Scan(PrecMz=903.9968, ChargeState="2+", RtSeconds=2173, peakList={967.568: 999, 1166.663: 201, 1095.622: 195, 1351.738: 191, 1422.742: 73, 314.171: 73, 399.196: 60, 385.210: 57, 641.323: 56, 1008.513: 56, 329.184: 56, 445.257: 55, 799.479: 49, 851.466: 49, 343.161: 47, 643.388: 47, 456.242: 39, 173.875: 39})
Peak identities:
- 967.568: y11+
- 1166.663: y13+
- 1095.622: y12+
- 1351.738: y15+
- 314.171: b3+
- 385.210: b4+
- 641.323: b7+
- 1008.513: b11+
- 445.257: y5+
- 799.479: y9+
- 343.161: internal-EAAA
- 643.388: y7+
- 456.242: b5+
Call: IEAAAGQAQPAGVVVGGGVR, 0.90
Molecular formula: C77H131N25O25
Error: +2.4 ppm
Cleavages seen: 9 of 19
Order taken from the database: I1-A3, G6-Q7, P10-A11, G12-V13, G16-R20

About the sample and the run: The sample derives from Amycolatopsis mediterranei S699. Recorded for this sample: material: cells. The digest was prepared with trypsin. Instrument of acquisition: Q Exactive.